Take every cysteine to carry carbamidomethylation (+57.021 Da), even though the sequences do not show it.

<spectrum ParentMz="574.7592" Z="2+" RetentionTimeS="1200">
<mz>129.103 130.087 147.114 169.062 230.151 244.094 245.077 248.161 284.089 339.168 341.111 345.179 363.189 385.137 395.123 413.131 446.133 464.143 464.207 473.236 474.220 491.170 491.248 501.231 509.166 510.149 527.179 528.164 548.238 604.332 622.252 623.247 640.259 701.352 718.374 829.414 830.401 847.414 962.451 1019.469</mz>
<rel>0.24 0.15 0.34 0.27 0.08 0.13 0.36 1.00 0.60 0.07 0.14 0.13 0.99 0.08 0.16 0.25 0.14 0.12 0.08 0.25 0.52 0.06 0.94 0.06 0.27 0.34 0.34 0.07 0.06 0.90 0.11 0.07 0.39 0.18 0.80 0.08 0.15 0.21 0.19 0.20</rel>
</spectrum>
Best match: EGDENLQDTK
Estimated probability: 0.99
Close rivals: none in contention
Modified residues: none; Chemical formula: C45H73N13O22; Monoisotopic mass: 1147.4993 Da; Intensity explained: 84%; Cleavages seen: 9 of 9; Taxon: Homo sapiens
Peak assignments: 147.114 -> y(1), 248.161 -> y(2), 363.189 -> y(3), 491.248 -> y(4), 604.332 -> y(5), 718.374 -> y(6), 847.414 -> y(7), 962.451 -> y(8), 1019.469 -> y(9), 129.103 -> y(1)-H2O, 130.087 -> y(1)-NH3, 230.151 -> y(2)-H2O, 345.179 -> y(3)-H2O, 473.236 -> y(4)-H2O, 474.220 -> y(4)-NH3, 701.352 -> y(6)-NH3, 829.414 -> y(7)-H2O, 501.231 -> y(9)-H2O++, 169.062 -> b(2)-H2O, 284.089 -> b(3)-H2O, 413.131 -> b(4)-H2O, 527.179 -> b(5)-H2O, 528.164 -> b(5)-NH3, 640.259 -> b(6)-H2O, 244.094 -> internal EN, 245.077 -> internal DE

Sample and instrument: This one is from Homo sapiens. For these spectra the fragmentation method was HCD.